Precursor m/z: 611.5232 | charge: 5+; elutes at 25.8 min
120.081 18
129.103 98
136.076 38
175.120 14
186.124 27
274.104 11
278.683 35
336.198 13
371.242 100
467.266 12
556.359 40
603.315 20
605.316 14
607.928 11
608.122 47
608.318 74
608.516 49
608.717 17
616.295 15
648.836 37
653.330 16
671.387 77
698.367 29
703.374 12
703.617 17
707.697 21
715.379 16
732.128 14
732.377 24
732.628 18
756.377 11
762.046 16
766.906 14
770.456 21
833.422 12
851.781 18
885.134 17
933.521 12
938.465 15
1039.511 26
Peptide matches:
1. KDGTVDIFRPDGKTQVSFEYVDGKPVR: probable, 90%
Modified residues: none
Elemental formula: C136H213N37O43
Theoretical neutral mass: 3052.5618 Da
Error: +5.8 ppm
Matched intensity: 71%
Backbone bonds with an ion: 12 of 26
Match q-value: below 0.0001
Protein match: S-adenosylmethionine synthase (metK, Q729A3)
Protein positions: 158-184
Neutral mass: 3052.580 Da
Peaks accounted for: 120.081 -> immonium F, 136.076 -> immonium Y, 175.120 -> y1, 186.124 -> y3++, 274.104 -> internal DGT, 278.683 -> y5++, 336.198 -> y6++, 371.242 -> y3, 467.266 -> y8++, 556.359 -> y5, 605.316 -> y10++, 608.122 -> p-NH3^5, 608.318 -> p-NH3^5 M+1, 608.516 -> p-NH3^5 M+2, 608.717 -> p-NH3^5 M+3, 616.295 -> b6, 648.836 -> y11++, 671.387 -> y6, 698.367 -> y12++, 707.697 -> b19+++, 715.379 -> b13++, 762.046 -> b20+++, 770.456 -> y7, 833.422 -> b22+++, 851.781 -> y22+++, 933.521 -> y8

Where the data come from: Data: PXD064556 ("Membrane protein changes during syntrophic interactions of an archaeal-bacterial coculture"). The study's record names Nitratidesulfovibrio vulgaris str. Hildenborough and Methanococcus maripaludis S2. Digested with trypsin. Instrument = Orbitrap Exploris 480; fragmentation = HCD.